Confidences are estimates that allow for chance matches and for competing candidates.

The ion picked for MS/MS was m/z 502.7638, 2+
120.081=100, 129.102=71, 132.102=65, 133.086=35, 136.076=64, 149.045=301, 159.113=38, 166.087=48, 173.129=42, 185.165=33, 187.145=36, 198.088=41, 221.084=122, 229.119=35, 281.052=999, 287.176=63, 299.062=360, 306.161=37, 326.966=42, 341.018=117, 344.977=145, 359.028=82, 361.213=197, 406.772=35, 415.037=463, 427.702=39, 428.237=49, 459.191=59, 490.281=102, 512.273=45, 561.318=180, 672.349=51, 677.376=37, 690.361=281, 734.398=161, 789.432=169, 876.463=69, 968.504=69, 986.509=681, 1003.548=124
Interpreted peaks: 306.16 [y2], 490.28 [y4], 561.32 [y5], 690.36 [y6], 789.43 [y7], 876.46 [y8], 428.24 [b8 2+], 672.35 [y6-H2O], 198.09 [b2-H2O], 287.18 [a3]
Top hit: QSVEAALRM
Confidence: 0.99
Other contenders: none
Mods: none
Formula: C41H73N13O14S
Monoisotopic mass: 1003.5121 Da
Error: +1.0 ppm
Bonds covered: 7 of 8
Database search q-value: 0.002
Protein: NF-kappa-B essential modulator (IKBKG, Q9Y6K9)
Organism: Homo sapiens
Measured neutral mass: 1003.513 Da

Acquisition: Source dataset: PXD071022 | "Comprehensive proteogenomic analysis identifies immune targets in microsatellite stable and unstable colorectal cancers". Species sampled: Homo sapiens. Sample conditions: material: primary tumor tissue (colon); clinical group: gastrointestinal stromal tumor; extract: HLA class I peptides (W6/32 immunoprecipitation). Measurement was carried out with no protease digestion. The mass spectrometer used for acquisition was Orbitrap Ascend.